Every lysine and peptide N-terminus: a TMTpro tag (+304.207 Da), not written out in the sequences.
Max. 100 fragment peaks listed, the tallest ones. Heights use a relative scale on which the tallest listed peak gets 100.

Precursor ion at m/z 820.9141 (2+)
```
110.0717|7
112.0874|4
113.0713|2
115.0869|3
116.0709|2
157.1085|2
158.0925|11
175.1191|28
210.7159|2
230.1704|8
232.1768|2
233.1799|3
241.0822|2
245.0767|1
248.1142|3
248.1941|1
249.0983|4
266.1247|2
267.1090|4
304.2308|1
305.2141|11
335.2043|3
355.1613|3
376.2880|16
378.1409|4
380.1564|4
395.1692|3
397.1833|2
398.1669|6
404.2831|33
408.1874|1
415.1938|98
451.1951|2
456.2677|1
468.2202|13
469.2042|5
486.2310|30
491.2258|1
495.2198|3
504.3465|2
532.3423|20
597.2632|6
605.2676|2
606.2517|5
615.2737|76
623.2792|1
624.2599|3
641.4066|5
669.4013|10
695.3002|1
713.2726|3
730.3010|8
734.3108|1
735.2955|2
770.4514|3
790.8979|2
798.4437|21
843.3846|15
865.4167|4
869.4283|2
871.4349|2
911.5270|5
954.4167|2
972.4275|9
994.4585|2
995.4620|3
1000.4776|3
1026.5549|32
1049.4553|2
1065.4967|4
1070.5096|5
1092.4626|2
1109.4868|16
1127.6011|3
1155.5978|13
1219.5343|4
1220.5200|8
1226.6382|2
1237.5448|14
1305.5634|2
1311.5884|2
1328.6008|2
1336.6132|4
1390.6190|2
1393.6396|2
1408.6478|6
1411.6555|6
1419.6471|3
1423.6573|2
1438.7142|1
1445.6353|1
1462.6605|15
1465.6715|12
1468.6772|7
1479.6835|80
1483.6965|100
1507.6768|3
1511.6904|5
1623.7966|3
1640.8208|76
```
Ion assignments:
m/z 175.1191: y1 +R
m/z 415.1938: y3 +EE(-h2o)
m/z 486.2310: y4 +A
m/z 615.2737: y5 +E
m/z 730.3010: y6 +D
m/z 843.3846: y7 +L
m/z 972.4275: y8 +E
m/z 1109.4868: y9 +H
m/z 1237.5448: y10 +Q
m/z 404.2831: b1 +V
m/z 532.3423: b2 +Q
m/z 669.4013: b3 +H
m/z 798.4437: b4 +E
m/z 911.5270: b5 +L
m/z 456.2677: b5^2+
m/z 1026.5549: b6 +D
m/z 1155.5978: b7 +E
m/z 1226.6382: b8 +A
m/z 157.1085: y1-18
m/z 158.0925: y1-17
m/z 397.1833: y3-18
m/z 398.1669: y3-17
m/z 468.2202: y4-18
m/z 469.2042: y4-17
m/z 597.2632: y5-18
m/z 713.2726: y6-17
m/z 954.4167: y8-18
m/z 1092.4626: y9-17
m/z 1219.5343: y10-18
m/z 1220.5200: y10-17
m/z 376.2880: a1
m/z 504.3465: a2
m/z 641.4066: a3
m/z 770.4514: a4
m/z 1127.6011: a7
m/z 1640.8208: precursor
m/z 241.0822: EE(-h2o) internal
m/z 245.0767: DE internal
m/z 249.0983: HE-18 internal
m/z 266.1247: QH internal
m/z 267.1090: HE internal
m/z 395.1692: QHE internal
m/z 495.2198: HELD internal
m/z 110.0717: immonium H
m/z 112.0874: immonium R-17
m/z 305.2141: tag ion
Interpretation: VQHELDEAEE(-h2o)R
Est. probability: 0.45
Next best: VQHELDEAE(-h2o)ER [0.45]
Observed mass: 1639.814 Da

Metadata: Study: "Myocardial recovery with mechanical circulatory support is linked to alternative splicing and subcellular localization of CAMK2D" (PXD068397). Source organism: Homo sapiens. Proteolytic enzyme: trypsin. MS used: Q Exactive HF-X. Where isotope peaks gave a fragment's charge, it was converted to its singly charged m/z.